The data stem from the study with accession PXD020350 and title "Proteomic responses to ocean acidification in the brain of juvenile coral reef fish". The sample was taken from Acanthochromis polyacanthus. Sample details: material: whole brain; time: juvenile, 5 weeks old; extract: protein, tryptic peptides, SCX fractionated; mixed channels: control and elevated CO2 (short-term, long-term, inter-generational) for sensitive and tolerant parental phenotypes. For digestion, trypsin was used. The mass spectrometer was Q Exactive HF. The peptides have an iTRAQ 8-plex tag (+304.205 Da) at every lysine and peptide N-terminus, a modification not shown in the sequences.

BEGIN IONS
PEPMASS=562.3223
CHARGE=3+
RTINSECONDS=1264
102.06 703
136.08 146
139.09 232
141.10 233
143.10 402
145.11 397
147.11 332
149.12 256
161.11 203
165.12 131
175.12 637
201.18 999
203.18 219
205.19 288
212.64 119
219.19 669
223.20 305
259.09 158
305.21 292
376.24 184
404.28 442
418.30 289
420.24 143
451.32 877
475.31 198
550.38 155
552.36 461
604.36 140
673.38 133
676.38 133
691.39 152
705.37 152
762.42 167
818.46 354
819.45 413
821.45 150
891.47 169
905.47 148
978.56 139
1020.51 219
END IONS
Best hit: VAESAEELTK
Match confidence: 99%
Mods: only the fixed ones
Monoisotopic mass: 1683.9504 Da
Precursor error: -3.2 ppm
Intensity explained: 33%
Source protein: ADP-ribosylation factor (A0A3Q1GSF7)
Location: 100-109
Organism: Acanthochromis polyacanthus
Residues the ladder does not order: none
Identified fragments: immonium E (102.06), cleaved tag (305.21), b1 (404.28), y1 (451.32), b2 (475.31), y2 (552.36), b3 (604.36), b4-H2O (673.38), b4 (691.39), b5 (762.42), b6 (891.47), b7 (1020.51)